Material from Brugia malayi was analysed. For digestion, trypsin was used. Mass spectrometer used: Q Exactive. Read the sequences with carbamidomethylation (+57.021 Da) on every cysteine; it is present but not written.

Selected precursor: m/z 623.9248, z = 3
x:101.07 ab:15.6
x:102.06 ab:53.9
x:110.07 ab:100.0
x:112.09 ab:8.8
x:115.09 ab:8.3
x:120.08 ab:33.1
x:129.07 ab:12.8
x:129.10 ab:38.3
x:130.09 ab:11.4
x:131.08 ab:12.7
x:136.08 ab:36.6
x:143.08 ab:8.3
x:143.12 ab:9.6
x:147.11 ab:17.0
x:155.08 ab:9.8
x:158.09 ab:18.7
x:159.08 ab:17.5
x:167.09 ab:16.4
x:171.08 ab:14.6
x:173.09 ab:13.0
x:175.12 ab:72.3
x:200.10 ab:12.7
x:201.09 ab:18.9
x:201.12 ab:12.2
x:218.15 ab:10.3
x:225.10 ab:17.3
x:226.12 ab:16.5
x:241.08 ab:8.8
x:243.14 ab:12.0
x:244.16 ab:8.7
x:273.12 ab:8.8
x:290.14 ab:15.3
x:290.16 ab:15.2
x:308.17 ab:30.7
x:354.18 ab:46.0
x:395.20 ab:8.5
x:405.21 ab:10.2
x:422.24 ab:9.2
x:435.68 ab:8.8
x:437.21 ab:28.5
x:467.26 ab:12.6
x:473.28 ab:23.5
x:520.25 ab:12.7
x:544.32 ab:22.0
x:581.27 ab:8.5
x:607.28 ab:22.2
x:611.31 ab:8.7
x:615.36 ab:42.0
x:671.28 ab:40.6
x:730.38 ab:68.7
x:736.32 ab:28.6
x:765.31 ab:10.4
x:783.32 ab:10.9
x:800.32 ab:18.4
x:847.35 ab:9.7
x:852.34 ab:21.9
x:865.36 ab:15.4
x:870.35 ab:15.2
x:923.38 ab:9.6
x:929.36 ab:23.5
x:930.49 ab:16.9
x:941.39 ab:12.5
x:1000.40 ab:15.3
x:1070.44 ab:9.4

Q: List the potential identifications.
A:
  AVHSADDSSAEESM[Oxidation]FDR (confidence 99%)

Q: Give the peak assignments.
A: 110.07 is immonium H, 175.12 is y1, 102.06 is immonium E, 671.28 is y5, 120.08 is immonium F, 308.17 is b3, 736.32 is y6-CH4SO, 437.21 is y3, 929.36 is y7, 607.28 is y5-CH4SO, 852.34 is b9-H2O, 201.09 is int AE, 158.09 is y1-NH3, 800.32 is y6, 159.08 is int SA, 225.10 is int HS, 865.36 is y7-CH4SO, 1000.40 is y8, 290.14 is y2, 290.16 is b3-H2O, 870.35 is b9, 173.09 is int AE-CO, 131.08 is int SA-CO, 520.25 is y4-CH4SO, 941.39 is b10, 783.32 is b8, 765.31 is b8-H2O, 143.12 is a2, 923.38 is b10-H2O, 1070.44 is b11, 112.09 is immonium R-NH3, 435.68 is b9++, 273.12 is y2-NH3, 581.27 is b6, 395.20 is b4